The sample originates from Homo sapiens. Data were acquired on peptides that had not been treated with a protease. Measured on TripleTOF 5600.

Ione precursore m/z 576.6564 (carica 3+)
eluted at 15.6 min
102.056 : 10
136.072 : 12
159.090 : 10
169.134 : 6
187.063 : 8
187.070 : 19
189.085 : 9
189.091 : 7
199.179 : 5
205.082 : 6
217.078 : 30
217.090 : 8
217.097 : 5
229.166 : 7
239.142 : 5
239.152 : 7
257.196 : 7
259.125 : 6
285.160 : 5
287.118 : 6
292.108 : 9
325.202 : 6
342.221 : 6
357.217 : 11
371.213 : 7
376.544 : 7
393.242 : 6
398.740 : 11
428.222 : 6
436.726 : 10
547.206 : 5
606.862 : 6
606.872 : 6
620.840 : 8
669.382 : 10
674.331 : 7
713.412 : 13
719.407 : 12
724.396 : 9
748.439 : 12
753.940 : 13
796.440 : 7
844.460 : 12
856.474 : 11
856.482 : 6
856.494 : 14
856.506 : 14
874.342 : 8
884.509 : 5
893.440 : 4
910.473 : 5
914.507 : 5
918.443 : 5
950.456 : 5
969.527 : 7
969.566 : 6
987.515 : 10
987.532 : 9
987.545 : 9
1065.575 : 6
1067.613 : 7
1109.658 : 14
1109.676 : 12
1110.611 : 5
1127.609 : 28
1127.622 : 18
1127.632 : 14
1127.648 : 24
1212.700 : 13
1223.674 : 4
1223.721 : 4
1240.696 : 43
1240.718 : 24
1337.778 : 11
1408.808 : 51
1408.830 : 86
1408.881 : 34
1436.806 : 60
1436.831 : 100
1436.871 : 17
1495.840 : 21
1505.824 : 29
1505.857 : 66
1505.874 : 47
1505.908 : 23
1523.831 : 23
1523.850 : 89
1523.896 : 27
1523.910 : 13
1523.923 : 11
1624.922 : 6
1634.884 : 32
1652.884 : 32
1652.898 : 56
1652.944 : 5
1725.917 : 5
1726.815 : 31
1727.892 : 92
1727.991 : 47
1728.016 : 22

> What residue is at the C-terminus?
Glycine [G].

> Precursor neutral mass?
1726.947 Da. Working: subtract the proton mass 1.00728 from the m/z, then multiply by 3.

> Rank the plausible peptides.
GRKVNWMVRLPVSEG (very strong)

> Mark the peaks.
1436.831 is b12, 1523.850 is b13, 1408.830 is a12, 1505.857 is b13-H2O, 1652.898 is b14, 1634.884 is b14-H2O, 1240.718 is b10, 187.070 is y2-H2O, 1127.622 is b9, 856.494 is y8, 1109.658 is b9-H2O, 753.940 is b13-NH3²⁺, 1212.700 is a10, 1337.778 is b11, 669.382 is b11²⁺, 102.056 is immonium E, 159.090 is immonium W, 436.726 is b7²⁺, 724.396 is b6-NH3, 292.108 is y3, 987.532 is y9, 620.840 is b10²⁺, 969.527 is y9-H2O, 371.213 is b6²⁺, 1624.922 is a14, 205.082 is y2, 428.222 is b7-NH3²⁺, 342.221 is b3, 325.202 is b3-NH3, 1110.611 is b9-NH3, 1223.674 is b10-NH3